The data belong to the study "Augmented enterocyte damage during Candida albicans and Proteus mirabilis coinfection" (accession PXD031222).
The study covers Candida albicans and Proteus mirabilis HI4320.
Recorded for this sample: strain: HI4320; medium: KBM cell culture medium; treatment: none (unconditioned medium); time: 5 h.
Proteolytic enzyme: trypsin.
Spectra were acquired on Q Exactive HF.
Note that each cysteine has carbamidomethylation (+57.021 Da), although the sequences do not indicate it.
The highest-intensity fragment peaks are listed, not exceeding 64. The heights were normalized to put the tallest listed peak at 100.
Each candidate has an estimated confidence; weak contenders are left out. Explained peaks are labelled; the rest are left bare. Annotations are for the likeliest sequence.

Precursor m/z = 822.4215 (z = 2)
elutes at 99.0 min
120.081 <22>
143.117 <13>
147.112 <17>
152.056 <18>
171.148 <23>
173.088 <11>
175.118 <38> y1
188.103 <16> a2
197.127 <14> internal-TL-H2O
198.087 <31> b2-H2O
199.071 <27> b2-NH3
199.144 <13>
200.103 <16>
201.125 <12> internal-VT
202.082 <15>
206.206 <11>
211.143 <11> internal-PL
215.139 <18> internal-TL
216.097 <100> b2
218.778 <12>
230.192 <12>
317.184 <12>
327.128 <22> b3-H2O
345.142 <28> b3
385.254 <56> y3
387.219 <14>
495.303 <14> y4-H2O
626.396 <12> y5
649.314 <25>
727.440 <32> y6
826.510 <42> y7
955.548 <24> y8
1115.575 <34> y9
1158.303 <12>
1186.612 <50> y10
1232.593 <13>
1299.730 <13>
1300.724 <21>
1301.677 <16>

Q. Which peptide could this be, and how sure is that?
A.
1. NTELACEVTLQPLR | 99%

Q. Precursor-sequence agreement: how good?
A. The mass error is -3.9 ppm, as the calculated m/z is 822.4247.

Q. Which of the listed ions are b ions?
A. b2 and b3.

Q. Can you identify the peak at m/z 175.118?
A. At m/z 175.118: y1, corresponding to the last residue (R), charge 1+.